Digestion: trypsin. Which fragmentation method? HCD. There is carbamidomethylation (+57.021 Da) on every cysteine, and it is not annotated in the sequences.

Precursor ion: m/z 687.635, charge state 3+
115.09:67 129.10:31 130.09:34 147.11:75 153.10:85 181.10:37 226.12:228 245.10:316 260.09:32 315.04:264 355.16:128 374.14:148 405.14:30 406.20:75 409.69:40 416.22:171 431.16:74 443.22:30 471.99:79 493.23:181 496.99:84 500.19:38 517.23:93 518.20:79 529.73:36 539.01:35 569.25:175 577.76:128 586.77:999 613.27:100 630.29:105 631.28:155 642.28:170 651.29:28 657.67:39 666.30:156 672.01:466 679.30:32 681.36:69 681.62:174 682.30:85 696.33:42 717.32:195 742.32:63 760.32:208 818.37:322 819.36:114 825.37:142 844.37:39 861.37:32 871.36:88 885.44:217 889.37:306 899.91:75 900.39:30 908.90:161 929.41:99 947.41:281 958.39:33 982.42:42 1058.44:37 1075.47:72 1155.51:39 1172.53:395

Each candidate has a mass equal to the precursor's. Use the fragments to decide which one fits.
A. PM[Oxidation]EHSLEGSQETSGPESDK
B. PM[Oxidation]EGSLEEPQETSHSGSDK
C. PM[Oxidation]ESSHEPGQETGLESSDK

Choice B, PM[Oxidation]EGSLEEPQETSHSGSDK. In terms of matched b and y ions, the counts are 6 for A, 22 for B and 6 for C.

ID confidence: 99%
Fragment assignments:
147.11	y1
406.20	y4
493.23	y5
630.29	y6
717.32	y7
818.37	y8
409.69	y8++
947.41	y9
1075.47	y10
1172.53	y11
586.77	y11++
651.29	y12++
844.37	y16++
908.90	y17++
982.42	y18++
245.10	b2
374.14	b3
431.16	b4
518.20	b5
631.28	b6
760.32	b7
889.37	b8
129.10	y1-H2O
130.09	y1-NH3
929.41	y9-H2O
1058.44	y10-NH3
529.73	y10-NH3++
577.76	y11-H2O++
642.28	y12-H2O++
899.91	y17-H2O++
900.39	y17-NH3++
181.10	b2-CH4SO
500.19	b5-H2O
613.27	b6-H2O
696.33	b7-CH4SO
742.32	b7-H2O
825.37	b8-CH4SO
871.36	b8-H2O
861.37	a8
666.30	precursor-CH4SO+++
681.62	precursor-H2O+++
226.12	int PQ
260.09	int GSD
355.16	int EPQ